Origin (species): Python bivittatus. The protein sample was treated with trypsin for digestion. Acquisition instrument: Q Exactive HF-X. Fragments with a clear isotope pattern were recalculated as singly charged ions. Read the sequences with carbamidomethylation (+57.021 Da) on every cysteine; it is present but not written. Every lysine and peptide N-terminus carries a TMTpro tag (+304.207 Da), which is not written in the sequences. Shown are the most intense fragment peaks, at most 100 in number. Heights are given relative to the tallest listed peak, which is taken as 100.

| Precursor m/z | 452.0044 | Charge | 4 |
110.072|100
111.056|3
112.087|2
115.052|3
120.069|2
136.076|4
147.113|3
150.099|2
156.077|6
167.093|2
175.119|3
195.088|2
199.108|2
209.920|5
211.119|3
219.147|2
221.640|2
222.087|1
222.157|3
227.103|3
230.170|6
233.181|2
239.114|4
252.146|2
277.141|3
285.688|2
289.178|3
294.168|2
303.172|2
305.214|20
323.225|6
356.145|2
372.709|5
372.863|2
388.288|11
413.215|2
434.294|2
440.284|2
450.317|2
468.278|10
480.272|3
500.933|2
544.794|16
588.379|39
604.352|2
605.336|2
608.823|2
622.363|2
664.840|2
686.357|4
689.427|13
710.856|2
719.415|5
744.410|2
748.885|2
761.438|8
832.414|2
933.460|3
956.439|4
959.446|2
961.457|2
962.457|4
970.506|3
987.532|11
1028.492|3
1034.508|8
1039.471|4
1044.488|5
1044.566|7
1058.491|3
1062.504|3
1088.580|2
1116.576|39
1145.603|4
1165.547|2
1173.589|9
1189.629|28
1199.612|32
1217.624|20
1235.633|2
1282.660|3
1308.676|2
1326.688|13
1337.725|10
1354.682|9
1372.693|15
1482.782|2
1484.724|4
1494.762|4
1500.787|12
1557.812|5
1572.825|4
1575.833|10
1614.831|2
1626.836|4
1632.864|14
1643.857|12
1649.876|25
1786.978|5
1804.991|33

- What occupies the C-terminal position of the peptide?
  Lysine, K.

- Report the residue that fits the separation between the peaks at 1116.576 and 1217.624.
  A difference of 101.048 is observed; it matches threonine (T), residue mass 101.048.

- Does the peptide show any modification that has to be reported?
  No, none.

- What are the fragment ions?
  110.072 (H immonium), 112.087 (R-NH3 immonium), 136.076 (Y immonium), 199.108 (PE-CO internal), 211.119 (TH-CO internal), 227.103 (PE internal), 239.114 (TH internal), 294.168 (b2-H2O 2+), 303.172 (b2 2+), 305.214 (tag ion), 356.145 (PEE internal), 372.709 (b3-NH3 2+), 372.863 (b6 3+), 434.294 (y1-NH3), 440.284 (a1), 468.278 (b1), 588.379 (y2), 605.336 (b2), 689.427 (y3), 744.410 (b3-NH3), 761.438 (b3), 970.506 (b5-NH3), 987.532 (b5), 1044.566 (y6), 1088.580 (a6), 1116.576 (b6), 1189.629 (a7), 1199.612 (b7-H2O), 1217.624 (b7), 1326.688 (a8), 1337.725 (y8), 1354.682 (b8), 1804.991 (precursor)

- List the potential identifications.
  - YHRPEETHK | 99%

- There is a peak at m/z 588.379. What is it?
  The ion observed at m/z 588.379 is y2. It represents the last 2 residues (HK), charge 1+.

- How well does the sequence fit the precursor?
  Computed m/z 452.0042, giving +0.4 ppm error.